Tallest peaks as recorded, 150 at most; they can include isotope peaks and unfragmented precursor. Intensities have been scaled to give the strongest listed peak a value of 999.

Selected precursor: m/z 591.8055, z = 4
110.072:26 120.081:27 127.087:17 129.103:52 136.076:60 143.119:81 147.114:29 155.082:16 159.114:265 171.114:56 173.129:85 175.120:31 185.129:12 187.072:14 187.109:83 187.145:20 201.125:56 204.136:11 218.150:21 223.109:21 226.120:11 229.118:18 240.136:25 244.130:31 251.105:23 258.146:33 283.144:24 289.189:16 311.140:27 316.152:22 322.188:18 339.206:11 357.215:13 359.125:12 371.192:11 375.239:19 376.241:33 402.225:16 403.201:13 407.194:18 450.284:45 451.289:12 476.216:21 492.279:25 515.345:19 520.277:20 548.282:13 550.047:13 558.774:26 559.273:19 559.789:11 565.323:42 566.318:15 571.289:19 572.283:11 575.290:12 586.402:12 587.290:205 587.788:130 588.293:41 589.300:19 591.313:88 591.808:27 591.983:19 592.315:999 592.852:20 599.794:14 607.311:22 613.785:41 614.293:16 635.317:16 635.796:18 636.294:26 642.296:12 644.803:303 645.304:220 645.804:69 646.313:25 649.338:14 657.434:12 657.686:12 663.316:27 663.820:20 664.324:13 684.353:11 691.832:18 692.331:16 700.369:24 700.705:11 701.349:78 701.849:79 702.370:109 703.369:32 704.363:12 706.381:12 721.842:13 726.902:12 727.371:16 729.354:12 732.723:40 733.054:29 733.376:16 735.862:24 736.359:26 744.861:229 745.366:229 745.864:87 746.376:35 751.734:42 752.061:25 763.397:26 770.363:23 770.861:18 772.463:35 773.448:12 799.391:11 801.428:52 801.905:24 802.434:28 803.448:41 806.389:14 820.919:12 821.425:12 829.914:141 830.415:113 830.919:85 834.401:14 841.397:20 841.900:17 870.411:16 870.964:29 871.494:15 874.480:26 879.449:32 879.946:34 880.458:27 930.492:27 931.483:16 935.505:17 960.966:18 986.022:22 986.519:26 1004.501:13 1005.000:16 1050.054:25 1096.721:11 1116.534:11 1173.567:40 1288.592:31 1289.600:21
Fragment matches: imm. H = 110.072, imm. F = 120.081, imm. Y = 136.076, internal GL-CO = 143.119, a2 = 159.114, internal GL = 171.114, internal LS-CO = 173.129, y1 = 175.120, internal GE = 187.072, b2 = 187.109, internal LS = 201.125, internal SY-CO = 223.109, b3-H2O = 226.120, internal LD = 229.118, internal GLS-H2O = 240.136, b3 = 244.130, internal SY = 251.105, internal GLS = 258.146, internal SLD = 316.152, y2 = 322.188, b4-H2O = 339.206, b4 = 357.215, internal SYVG = 407.194, y3 = 450.284, y3 isotope = 451.289, y4-NH3 = 548.282, y9²⁺ = 558.774, y9²⁺ isotope = 559.273, y10²⁺ = 587.290, y10²⁺ isotope = 587.788, y10²⁺ 2nd isotope = 588.293, prec⁴⁺ = 591.808, b6 = 607.311, y11-H2O²⁺ = 635.796, y11-NH3²⁺ = 636.294, y11²⁺ = 644.803, y11²⁺ isotope = 645.304, y11²⁺ 2nd isotope = 645.804, y5-H2O = 684.353, y12²⁺ = 701.349, y12²⁺ isotope = 701.849, y5 = 702.370, y5 isotope = 703.369, b7 = 706.381, y13-H2O²⁺ = 735.862, y13-NH3²⁺ = 736.359, y13²⁺ = 744.861, y13²⁺ isotope = 745.366, y13²⁺ 2nd isotope = 745.864, b8 = 763.397, y6 = 801.428, y6 isotope = 802.434, y15-H2O²⁺ = 820.919, y15-H2O²⁺ isotope = 821.425, y15²⁺ = 829.914, y15²⁺ isotope = 830.415, y15²⁺ 2nd isotope = 830.919, y16²⁺ = 879.449, y16²⁺ isotope = 879.946, y7 = 930.492, y17²⁺ = 960.966, y18²⁺ = 1004.501, y18²⁺ isotope = 1005.000, y9 = 1116.534, y10 = 1173.567, y11 = 1288.592, y11 isotope = 1289.600
Suggested sequence: SVGLSYVGISLDGGEEVHDKFR - almost certain
PTMs: none
Chemical formula: C104H162N28O35
Calculated monoisotopic mass: 2363.1757 Da
Error: +7.2 ppm
Intensity explained: 58%
Bond coverage: 18 of 21
Source protein: Pre-heme d1 synthase (ahbC, A0A4V0YR99)
Location: 136-157
Neutral mass: 2363.193 Da

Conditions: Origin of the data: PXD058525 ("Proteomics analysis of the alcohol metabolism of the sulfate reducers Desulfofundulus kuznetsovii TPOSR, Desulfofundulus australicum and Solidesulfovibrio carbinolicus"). Sample details: material: cells; genotype: wild type; treatment: electron donor: methanol; dose: 20 mM; medium: sulfate basal medium with cobalt and vitamin B12; time: mid-exponential phase. The proteins underwent trypsin digestion. Spectra from Orbitrap Exploris 480, fragmentation method HCD.